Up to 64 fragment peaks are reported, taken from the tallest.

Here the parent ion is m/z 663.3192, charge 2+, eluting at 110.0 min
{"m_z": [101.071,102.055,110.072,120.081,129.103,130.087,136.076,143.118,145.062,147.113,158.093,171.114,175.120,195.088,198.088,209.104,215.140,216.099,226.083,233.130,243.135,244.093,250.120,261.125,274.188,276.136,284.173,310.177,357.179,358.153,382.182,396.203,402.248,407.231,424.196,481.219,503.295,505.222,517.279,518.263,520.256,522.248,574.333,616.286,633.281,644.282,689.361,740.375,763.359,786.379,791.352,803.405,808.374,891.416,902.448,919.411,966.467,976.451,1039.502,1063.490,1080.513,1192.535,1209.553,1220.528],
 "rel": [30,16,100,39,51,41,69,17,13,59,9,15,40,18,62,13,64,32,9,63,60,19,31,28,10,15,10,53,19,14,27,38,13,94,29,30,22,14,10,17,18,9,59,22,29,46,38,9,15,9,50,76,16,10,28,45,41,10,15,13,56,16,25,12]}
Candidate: GSAAHGYFQPYK
Match confidence: confident
Modifications: none | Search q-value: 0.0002 | Observed mass: 1324.624 Da | Order taken from the database: G1-S2
Matched peaks: {"imm Q": 101.071, "imm H": 110.072, "imm F": 120.081, "y(1)-H2O+": 129.103, "y(1)-NH3+": 130.087, "imm Y": 136.076, "b(2)+": 145.062, "y(1)+": 147.113, "internal HG": 195.088, "b(3)-H2O+": 198.088, "internal AH": 209.104, "b(3)+": 216.099, "internal PY-CO": 233.130, "internal PY": 261.125, "internal FQ": 276.136, "y(2)+": 310.177, "internal HGY": 358.153, "a(5)+": 396.203, "y(3)+": 407.231, "b(5)+": 424.196, "b(6)+": 481.219, "internal HGYF": 505.222, "y(4)-H2O+": 517.279, "y(4)-NH3+": 518.263, "y(8)++": 520.256, "a(7)+": 616.286, "b(7)+": 644.282, "a(8)+": 763.359, "b(8)+": 791.352, "a(9)+": 891.416, "y(7)+": 902.448, "b(9)+": 919.411, "y(8)+": 1039.502}

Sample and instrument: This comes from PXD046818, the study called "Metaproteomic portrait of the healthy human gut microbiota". Fecal samples from existing datasets; LC-MS/MS data-dependent label-free acquisition on Orbitrap instruments, no subcellular or offline peptide fractionation; preparation per original studies. Experimental condition: organism: human gut metagenome; material: feces; clinical group: healthy. The digesting enzyme was trypsin. The instrument was orbitrap, and the fragmentation method was HCD.